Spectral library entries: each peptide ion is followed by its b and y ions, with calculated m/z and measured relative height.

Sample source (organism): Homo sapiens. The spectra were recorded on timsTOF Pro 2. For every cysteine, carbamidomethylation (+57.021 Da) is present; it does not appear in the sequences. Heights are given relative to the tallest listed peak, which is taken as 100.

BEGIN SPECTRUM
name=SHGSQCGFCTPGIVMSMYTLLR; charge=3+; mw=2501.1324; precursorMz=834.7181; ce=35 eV
#mz,Rel. Int.,label
401.287,61,y3
497.210,50,b5
502.335,43,y4
511.184,72,b9 2+
561.708,77,b10 2+
613.835,94,y10 2+
638.745,48,b12 2+
657.241,40,b6
665.398,92,y5
690.873,72,y12 2+
695.287,60,b13 2+
744.822,42,b14 2+
796.439,52,y6
821.412,59,y14 2+
861.331,67,b8
883.471,14,y7
1014.511,80,y8
1021.361,31,b9
1113.579,49,y9
1122.409,42,b10
1139.528,34,y20 2+
1226.664,28,y10
1276.483,43,b12
1380.738,100,y12
1389.567,21,b13
END SPECTRUM

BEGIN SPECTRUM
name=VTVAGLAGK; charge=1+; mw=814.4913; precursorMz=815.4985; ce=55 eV
#mz,Rel. Int.,label
275.171,76,y3
371.229,91,b4
388.255,89,y4
445.277,100,y5
516.314,57,y6
541.334,86,b6
612.372,47,b7
615.382,9,y7
716.430,76,y8
END SPECTRUM

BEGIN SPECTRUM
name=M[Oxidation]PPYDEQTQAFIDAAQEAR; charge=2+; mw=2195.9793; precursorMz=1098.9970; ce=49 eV
#mz,Rel. Int.,label
574.294,89,y5
645.331,29,y6
760.358,9,y7
873.442,97,y8
1020.511,100,y9
1091.548,94,y10
1106.446,35,b9
1324.551,66,b11
1552.662,28,b13
1577.755,57,y14
END SPECTRUM

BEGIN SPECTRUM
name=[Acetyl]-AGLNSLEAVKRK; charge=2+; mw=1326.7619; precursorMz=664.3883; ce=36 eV
#mz,Rel. Int.,label
284.160,56,b3
431.309,61,y3
485.235,48,b5
530.377,57,y4
601.414,97,y5
730.457,46,y6
843.541,71,y7
897.468,100,b9
930.573,79,y8
1044.616,61,y9
END SPECTRUM

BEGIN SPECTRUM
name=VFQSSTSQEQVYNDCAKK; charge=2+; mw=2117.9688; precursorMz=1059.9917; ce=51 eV
#mz,Rel. Int.,label
147.113,6,y1
275.208,41,y2
346.245,46,y3
462.235,64,b4
506.276,39,y4
621.302,46,y5
650.314,55,b6
735.345,100,y6
737.346,23,b7
865.405,28,b8
898.409,58,y7
994.448,62,b9
997.477,7,y8
1125.536,34,y9
1221.575,30,b11
1254.578,20,y10
1382.637,15,y11
1469.669,14,y12
1657.749,6,y14
END SPECTRUM

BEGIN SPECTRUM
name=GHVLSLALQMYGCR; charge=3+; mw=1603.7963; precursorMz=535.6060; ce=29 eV
#mz,Rel. Int.,label
294.156,47,b3
392.171,40,y3
396.242,67,b8 2+
460.272,60,b9 2+
494.272,44,b5
555.234,45,y4
607.356,39,b6
678.393,92,b7
686.275,100,y5
791.477,25,b8
814.333,82,y6
919.536,35,b9
927.418,28,y7
1050.576,40,b10
END SPECTRUM

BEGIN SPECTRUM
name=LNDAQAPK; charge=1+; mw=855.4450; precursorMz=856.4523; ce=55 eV
#mz,Rel. Int.,label
244.166,67,y2
315.203,76,y3
414.198,90,b4
443.261,58,y4
514.298,80,y5
542.257,84,b5
613.294,55,b6
629.325,100,y6
743.368,53,y7
END SPECTRUM

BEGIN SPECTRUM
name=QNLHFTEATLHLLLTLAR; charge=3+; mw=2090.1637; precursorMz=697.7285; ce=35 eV
#mz,Rel. Int.,label
460.288,66,y4
468.803,100,y8 2+
573.372,49,y5
646.823,41,b11 2+
686.456,62,y6
726.433,71,y13 2+
799.540,26,y7
799.967,69,y14 2+
866.973,42,b15 2+
868.496,49,y15 2+
925.038,52,y16 2+
936.599,32,y8
1049.683,19,y9
END SPECTRUM

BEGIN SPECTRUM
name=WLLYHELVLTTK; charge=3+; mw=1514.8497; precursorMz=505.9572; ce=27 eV
#mz,Rel. Int.,label
349.208,29,y3
357.192,59,b5 2+
421.713,31,b6 2+
462.292,16,y4
470.777,27,y8 2+
552.308,46,y9 2+
561.361,34,y5
608.850,46,y10 2+
665.392,100,y11 2+
674.445,22,y6
685.379,22,b11 2+
713.377,17,b5
803.487,22,y7
842.420,14,b6
940.546,15,y8
1054.572,27,b8
1103.609,24,y9
END SPECTRUM

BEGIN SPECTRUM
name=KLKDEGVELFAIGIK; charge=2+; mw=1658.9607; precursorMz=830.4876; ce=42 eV
#mz,Rel. Int.,label
317.218,62,y3
430.302,48,y4
485.308,76,b4
501.340,68,y5
648.408,32,y6
671.372,78,b6
761.492,55,y7
890.535,49,y8
899.483,11,b8
989.603,100,y9
1012.567,18,b9
1046.625,31,y10
1230.673,76,b11
1290.694,35,y12
1343.757,42,b12
1513.862,45,b14
END SPECTRUM

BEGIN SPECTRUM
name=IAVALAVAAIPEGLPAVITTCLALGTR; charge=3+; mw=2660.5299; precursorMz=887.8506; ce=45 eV
#mz,Rel. Int.,label
446.272,100,y4
709.461,99,b8
780.498,11,b9
790.424,60,y7
893.582,89,b10
1372.762,73,y13
END SPECTRUM

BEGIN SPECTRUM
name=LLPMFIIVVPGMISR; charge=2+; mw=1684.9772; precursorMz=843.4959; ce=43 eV
#mz,Rel. Int.,label
455.269,61,b4
602.337,34,b5
660.350,69,y6
715.421,61,b6
759.418,58,y7
858.487,100,y8
971.571,88,y9
1084.655,60,y10
END SPECTRUM

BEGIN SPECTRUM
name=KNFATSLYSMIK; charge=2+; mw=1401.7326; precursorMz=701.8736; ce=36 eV
#mz,Rel. Int.,label
478.269,52,y4
562.298,9,b5
754.417,57,y6
762.414,64,b7
841.449,56,y7
925.478,39,b8
942.496,100,y8
1012.510,71,b9
1013.534,71,y9
1143.550,42,b10
1160.602,26,y10
1256.634,34,b11
1274.645,66,y11
END SPECTRUM